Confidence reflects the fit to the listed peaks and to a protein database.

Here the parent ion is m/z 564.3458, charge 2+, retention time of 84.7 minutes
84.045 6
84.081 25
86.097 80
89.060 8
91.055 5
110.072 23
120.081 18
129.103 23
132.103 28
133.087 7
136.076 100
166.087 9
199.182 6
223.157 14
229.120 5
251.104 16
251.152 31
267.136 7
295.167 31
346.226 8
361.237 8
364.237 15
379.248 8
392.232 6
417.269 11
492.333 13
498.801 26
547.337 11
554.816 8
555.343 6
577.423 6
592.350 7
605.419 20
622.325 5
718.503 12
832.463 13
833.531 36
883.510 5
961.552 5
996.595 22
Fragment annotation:
132.103	y1
295.167	y2
251.152	b2
364.237	b3
492.333	b4
605.419	b5
718.503	b6
833.531	b7
417.269	b7++
996.595	b8
498.801	b8++
346.226	b3-H2O
223.157	a2
577.423	a5
555.343	precursor-H2O++
229.120	internal-LD
379.248	internal-HLK
84.081	imm K-NH3
86.097	imm L/I
110.072	imm H
136.076	imm Y
Interpretation: LHLKLLDYL (0.65) / KLHLILDYI (0.20)
The fragments do not clearly separate these candidates.

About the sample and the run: The analysed material came from Homo sapiens. Digestion enzyme: none used. Instrument: Orbitrap Fusion, HCD.